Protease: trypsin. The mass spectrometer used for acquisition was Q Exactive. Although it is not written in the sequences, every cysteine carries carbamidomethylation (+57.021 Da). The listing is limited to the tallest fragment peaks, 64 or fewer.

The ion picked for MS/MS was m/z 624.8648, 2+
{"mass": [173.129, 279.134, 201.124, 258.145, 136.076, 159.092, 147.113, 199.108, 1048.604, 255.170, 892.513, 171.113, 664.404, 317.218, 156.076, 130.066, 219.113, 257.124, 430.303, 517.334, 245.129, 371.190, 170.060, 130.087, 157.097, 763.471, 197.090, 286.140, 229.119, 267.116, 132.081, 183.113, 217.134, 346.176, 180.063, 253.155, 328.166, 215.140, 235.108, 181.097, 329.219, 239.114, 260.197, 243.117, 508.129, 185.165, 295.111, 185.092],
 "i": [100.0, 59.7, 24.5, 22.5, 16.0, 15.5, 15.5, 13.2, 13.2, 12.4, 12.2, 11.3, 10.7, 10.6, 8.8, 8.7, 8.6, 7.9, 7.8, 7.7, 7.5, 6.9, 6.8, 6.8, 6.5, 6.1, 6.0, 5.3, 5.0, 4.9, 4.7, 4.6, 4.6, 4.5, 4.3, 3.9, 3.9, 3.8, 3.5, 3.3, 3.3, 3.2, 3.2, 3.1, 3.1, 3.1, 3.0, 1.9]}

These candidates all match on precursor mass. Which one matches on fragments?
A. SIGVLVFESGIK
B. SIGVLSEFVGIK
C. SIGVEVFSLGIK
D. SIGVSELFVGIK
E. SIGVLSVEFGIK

C (SIGVEVFSLGIK). The matched b and y ions number 7 for A, 7 for B, 11 for C, 7 for D and 7 for E.

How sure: 99%
Assignments: 130.087 [y1-NH3], 147.113 [y1], 157.097 [internal GV], 171.113 [internal IG], 173.129 [a2], 183.113 [b2-H2O], 201.124 [b2], 229.119 [internal VE], 235.108 [internal FS], 258.145 [b3], 260.197 [y2], 286.140 [internal GVE], 317.218 [y3], 430.303 [y4], 517.334 [y5], 664.404 [y6], 763.471 [y7], 892.513 [y8], 1048.604 [y10]